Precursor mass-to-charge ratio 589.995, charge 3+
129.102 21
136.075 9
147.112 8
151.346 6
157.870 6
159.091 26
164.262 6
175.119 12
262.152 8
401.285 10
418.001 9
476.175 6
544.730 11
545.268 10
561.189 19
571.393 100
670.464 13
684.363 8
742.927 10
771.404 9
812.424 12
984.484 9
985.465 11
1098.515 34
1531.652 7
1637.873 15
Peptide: ILDRGEAGD[Carbamidomethyl]NVGLLLR
Match probability: 55%
Other possibilities: ILD[Carbamidomethyl]RGEAGDNVGLLLR - 5%; ILDRGE[Carbamidomethyl]AGDNVGLLLR - 5%
Ions assigned (first sequence):
| m/z | ion |
|---|---|
| 571.393 | y5 |
| 1098.515 | b10 |
| 1637.873 | y15-NH3 |
| 670.464 | y6 |
| 175.119 | y1 |
| 812.424 | b8 |
| 401.285 | y3 |
| 771.404 | y14++ |
| 984.484 | b9 |
| 684.363 | b6 |

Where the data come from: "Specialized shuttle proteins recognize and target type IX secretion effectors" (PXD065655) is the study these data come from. Source organism: Flavobacterium johnsoniae. Experimental condition: strain: CJ1827 (streptomycin-resistant derivative of ATCC 17061); material: cell lysate; medium: Casitone Yeast Extract (CYE); extract: anti-GFP co-immunoprecipitation after DSSO cross-linking. Digested with trypsin. Note that the instrument was Q Exactive Plus. Fragment m/z values are singly charged equivalents where a charge could be assigned, and as recorded otherwise.